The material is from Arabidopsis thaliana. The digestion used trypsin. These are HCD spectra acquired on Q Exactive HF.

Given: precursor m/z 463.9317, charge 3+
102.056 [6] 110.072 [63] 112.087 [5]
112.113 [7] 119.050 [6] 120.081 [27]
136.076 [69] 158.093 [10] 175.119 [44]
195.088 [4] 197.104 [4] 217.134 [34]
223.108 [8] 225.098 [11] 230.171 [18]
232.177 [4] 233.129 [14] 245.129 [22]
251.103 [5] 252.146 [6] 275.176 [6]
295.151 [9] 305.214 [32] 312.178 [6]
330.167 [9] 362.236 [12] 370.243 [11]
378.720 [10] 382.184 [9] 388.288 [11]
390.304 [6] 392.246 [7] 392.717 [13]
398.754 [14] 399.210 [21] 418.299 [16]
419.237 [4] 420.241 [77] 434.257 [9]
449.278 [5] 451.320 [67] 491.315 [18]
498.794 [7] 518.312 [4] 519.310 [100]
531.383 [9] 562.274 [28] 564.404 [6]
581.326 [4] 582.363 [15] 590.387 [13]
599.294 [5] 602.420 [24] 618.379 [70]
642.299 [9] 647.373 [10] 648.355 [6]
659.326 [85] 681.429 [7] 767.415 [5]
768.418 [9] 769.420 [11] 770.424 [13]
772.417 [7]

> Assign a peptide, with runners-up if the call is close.
(+304.21)-DVVIPYSHR [near certain, 99%]

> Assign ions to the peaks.
mz,ion
175.119,y1
312.178,y2
399.210,y3
562.274,y4
659.326,y5
330.167,y5++
772.417,y6
420.241,b1
519.310,b2
618.379,b3
158.093,y1-NH3
295.151,y2-NH3
382.184,y3-NH3
642.299,y5-NH3
392.246,a1
491.315,a2
590.387,a3
197.104,internal SH-CO
223.108,internal YS-CO
225.098,internal SH
251.103,internal YS
110.072,immonium H
112.087,immonium R-NH3
136.076,immonium Y
305.214,cleaved tag

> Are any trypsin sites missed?
None.

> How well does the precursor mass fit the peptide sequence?
The calculated m/z comes out at 463.9318, for an error of -0.3 ppm.

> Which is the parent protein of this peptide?
Probable arabinosyltransferase ARAD1 (ARAD1, Q6DBG8), residues 228 to 236.